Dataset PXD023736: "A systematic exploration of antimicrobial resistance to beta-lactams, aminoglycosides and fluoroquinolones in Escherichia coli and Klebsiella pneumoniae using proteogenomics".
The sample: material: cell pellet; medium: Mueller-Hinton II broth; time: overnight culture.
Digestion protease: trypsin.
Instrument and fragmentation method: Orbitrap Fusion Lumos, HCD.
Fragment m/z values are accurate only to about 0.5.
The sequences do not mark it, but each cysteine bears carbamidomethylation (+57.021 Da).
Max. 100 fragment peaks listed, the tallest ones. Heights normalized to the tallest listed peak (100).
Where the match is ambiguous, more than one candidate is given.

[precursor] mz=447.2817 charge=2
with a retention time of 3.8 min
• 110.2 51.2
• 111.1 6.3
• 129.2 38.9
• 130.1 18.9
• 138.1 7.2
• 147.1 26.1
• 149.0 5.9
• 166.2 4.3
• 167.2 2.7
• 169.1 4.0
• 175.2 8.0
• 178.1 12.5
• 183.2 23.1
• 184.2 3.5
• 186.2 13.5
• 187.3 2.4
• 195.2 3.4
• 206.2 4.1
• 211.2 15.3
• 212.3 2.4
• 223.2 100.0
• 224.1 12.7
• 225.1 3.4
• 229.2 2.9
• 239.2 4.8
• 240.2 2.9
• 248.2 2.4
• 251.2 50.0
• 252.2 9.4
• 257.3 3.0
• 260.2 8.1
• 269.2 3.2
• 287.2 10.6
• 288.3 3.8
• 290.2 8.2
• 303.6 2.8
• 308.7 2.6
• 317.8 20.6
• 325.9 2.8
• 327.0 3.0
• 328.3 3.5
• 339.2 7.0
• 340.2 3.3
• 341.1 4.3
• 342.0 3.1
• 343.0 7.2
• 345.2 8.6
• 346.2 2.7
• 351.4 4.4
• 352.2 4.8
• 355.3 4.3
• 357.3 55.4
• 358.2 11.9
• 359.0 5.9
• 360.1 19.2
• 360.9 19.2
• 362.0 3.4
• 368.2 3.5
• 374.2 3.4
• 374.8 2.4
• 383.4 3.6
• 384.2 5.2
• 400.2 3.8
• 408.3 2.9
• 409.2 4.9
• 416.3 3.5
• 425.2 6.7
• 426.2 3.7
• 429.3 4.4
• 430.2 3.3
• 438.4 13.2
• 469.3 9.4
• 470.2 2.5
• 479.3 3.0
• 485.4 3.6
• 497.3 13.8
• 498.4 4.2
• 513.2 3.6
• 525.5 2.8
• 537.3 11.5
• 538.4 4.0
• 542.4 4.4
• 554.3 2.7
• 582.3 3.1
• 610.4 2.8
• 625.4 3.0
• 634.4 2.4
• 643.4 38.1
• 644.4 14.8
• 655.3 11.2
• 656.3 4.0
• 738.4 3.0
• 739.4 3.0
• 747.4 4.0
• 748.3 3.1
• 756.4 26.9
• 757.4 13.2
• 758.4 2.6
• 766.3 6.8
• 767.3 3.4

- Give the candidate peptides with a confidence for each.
  HITGKPIK
ID confidence: confident

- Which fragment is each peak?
  a2 at 223.2, y3 at 357.3, b2 at 251.2, y1-18 at 129.2, y6 at 643.4, y7 at 756.4, y1 at 147.1, b6^2 at 317.8, y6 isotope at 644.4, p-18^2 at 438.4, y7 isotope at 757.4, y3 isotope at 358.2, b5 at 537.3, y2 at 260.2, y3-18 at 339.2, b4 at 409.2, b3 at 352.2, y5 at 542.4, b5 isotope at 538.4, b7 at 747.4, y4 at 485.4, y7-17 at 739.4, y6-18 at 625.4, b6 at 634.4

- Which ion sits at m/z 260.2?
  m/z 260.2 is labelled y2, which refers to the last 2 residues (IK), charge 1+.

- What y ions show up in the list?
  y1, y2, y3, y4, y5, y6 and y7.

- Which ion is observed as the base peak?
  You are looking at a2 at m/z 223.2, which corresponds to the first 2 residues (HI), charge 1+, minus CO.